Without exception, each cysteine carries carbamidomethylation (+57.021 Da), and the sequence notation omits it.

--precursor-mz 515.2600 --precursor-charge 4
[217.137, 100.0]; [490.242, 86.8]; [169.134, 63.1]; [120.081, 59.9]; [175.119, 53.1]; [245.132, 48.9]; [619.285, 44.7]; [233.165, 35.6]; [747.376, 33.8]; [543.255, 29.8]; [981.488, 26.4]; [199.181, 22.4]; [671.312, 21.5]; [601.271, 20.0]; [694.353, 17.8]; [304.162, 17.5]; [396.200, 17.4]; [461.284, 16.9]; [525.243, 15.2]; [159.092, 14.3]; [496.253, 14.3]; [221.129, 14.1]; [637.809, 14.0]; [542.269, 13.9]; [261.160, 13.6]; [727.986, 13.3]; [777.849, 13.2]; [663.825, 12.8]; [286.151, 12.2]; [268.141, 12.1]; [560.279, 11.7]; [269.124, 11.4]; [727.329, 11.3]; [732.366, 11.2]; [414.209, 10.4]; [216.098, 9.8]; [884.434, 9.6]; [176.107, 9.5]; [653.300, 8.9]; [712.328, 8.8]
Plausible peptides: {"ERQEQLEREQLEWER": "90%"}
Modifications: none; Monoisotopic mass: 2056.9926 Da; Mass error: +8.9 ppm; Share of listed intensity explained: 45%; Bonds covered: 10 of 14; Protein match: Protein enabled homolog (ENAH, Q8N8S7); Residues: 246-260
Annotation: y1 175.119; y2 304.162; y3 490.242; y4 619.285; y5 732.366; y9 2+ 637.809; y10 2+ 694.353; b2 286.151; b3 414.209; b4 543.255; b5 671.312; b10 2+ 663.825; y4-H2O 601.271; b2-H2O 268.141; b2-NH3 269.124; b3-H2O 396.200; b4-H2O 525.243; b5-H2O 653.300; int RQEQ 542.269; imm. W 159.092

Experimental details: The sample comes from Homo sapiens. Sample conditions: strain: HEK293T; material: cells; method: Q Exactive, data-dependent MS/MS. Proteins were proteolysed with trypsin. Fragmentation method: HCD.